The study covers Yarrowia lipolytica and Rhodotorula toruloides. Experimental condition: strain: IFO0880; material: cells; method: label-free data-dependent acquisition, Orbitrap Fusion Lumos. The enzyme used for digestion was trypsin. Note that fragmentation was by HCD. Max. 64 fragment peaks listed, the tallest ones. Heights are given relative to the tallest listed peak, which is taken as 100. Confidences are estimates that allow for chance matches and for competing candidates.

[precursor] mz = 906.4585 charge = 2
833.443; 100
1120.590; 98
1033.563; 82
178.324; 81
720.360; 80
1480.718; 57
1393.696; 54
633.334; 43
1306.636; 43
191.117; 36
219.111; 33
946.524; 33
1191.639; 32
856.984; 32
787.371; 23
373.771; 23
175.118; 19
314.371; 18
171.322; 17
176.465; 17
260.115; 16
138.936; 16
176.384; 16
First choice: AFLSSDASSLLSGSGAVSR
Conf.: 0.99
Mods: none; Mass error: -2.0 ppm; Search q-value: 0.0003
Identified fragments: 175.118 y1, 633.334 y7, 720.360 y8, 833.443 y9, 946.524 y10, 1033.563 y11, 1120.590 y12, 1191.639 y13, 1306.636 y14, 1393.696 y15, 1480.718 y16, 219.111 b2, 191.117 a2